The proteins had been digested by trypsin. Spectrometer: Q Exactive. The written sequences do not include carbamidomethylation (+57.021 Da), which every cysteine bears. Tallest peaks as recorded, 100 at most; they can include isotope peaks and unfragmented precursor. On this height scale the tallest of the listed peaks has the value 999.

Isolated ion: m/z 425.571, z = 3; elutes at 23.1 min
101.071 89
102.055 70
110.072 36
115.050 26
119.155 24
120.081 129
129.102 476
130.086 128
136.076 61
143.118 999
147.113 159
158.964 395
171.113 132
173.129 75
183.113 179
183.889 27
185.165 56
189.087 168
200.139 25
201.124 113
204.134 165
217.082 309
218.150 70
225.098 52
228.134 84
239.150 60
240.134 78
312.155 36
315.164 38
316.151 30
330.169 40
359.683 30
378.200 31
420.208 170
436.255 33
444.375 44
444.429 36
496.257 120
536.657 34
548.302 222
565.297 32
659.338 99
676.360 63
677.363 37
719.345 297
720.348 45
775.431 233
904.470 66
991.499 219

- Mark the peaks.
  143.12 = a(2) | 129.10 = y(1)-18 | 217.08 = internal SE | 775.43 = y(7) | 548.30 = y(5) | 991.50 = y(9) | 183.11 = internal IS-18 | 420.21 = y(4) | 189.09 = internal SE-28 | 204.13 = y(2) | 147.11 = y(1) | 171.11 = b(2) | 130.09 = y(1)-17 | 496.26 = y(9)^2 | 201.12 = internal IS | 659.34 = y(6)-17 | 101.07 = immonium Q | 228.13 = internal VQ | 173.13 = internal IS-28 | 102.06 = immonium E | 904.47 = y(8) | 676.36 = y(6) | 330.17 = y(6)-17^2 | 315.16 = y(3)-18 | 677.36 = y(6) iso1 | 316.15 = y(3)-17 | 200.14 = internal VQ-28

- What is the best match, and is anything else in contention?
  AVISEVQKSEGK, probability 0.99

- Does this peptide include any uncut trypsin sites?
  The peptide has 1, after K8.

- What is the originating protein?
  Chaperone protein ClpB (clpB, A0AAE6ITN5, Treponema phagedenis), residues 261 to 272 (other genes whose proteins hold it: 1).